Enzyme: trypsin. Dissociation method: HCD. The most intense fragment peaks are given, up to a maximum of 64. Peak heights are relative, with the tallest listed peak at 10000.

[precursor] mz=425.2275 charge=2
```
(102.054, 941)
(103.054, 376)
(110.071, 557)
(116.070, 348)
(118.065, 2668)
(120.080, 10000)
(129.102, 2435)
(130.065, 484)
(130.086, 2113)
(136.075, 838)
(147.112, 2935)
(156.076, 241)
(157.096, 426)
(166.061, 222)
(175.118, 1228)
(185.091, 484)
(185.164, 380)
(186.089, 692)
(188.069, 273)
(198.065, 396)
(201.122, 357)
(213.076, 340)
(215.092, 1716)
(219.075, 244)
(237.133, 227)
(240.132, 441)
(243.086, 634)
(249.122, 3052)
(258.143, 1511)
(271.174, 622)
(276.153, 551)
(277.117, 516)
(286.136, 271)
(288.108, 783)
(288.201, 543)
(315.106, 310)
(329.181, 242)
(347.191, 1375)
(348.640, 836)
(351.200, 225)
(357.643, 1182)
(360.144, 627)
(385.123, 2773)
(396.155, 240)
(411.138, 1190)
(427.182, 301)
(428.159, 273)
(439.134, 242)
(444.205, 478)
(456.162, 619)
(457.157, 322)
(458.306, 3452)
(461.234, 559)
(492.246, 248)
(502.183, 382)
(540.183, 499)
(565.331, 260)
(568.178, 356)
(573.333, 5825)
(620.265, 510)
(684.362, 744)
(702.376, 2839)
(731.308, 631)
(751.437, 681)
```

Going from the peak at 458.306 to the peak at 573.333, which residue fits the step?
The interval measures 115.027 and matches aspartate (D), residue mass 115.027.

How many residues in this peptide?
7 residues long.

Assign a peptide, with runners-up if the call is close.
- FEDGILR - 0.99

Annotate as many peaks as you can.
* 120.080 = Imm-F
* 573.333 = y5
* 458.306 = y4
* 249.122 = a2
* 702.376 = y6
* 175.118 = y1
* 102.054 = Imm-E
* 684.362 = y6-H2O
* 271.174 = y2-NH3
* 288.201 = y2
* 277.117 = b2
* 286.136 = internal-DGI